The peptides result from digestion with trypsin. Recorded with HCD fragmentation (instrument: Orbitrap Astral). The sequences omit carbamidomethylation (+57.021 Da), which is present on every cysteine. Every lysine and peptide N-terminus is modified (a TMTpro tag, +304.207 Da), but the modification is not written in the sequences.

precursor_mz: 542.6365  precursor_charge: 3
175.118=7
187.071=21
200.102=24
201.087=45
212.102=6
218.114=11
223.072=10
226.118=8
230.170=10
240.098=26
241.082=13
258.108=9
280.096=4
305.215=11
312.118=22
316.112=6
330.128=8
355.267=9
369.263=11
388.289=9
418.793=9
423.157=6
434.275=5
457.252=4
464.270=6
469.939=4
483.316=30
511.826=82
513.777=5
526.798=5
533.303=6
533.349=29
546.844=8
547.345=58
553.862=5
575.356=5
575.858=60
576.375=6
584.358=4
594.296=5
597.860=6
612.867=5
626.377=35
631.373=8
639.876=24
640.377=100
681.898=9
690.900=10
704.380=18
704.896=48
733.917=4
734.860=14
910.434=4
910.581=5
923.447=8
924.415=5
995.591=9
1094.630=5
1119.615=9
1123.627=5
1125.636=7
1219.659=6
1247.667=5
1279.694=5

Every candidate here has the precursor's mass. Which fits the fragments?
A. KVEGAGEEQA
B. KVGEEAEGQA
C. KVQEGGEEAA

A = KVEGAGEEQA. Count of matched b and y ions: 9 for A, 5 for B and 4 for C.

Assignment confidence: 99%
Ion assignments:
640.38,b7 2+
511.83,b4 2+
575.86,b6 2+
547.35,b5 2+
704.90,b8 2+
201.09,y2-NH3
483.32,b3 2+
240.10,EQ-H2O internal
200.10,y2-H2O
187.07,EG internal
218.11,y2
305.22,intact tag
369.26,b1 2+
418.79,b2 2+
258.11,EQ internal
631.37,b7-H2O 2+
330.13,y3-NH3
316.11,GEE internal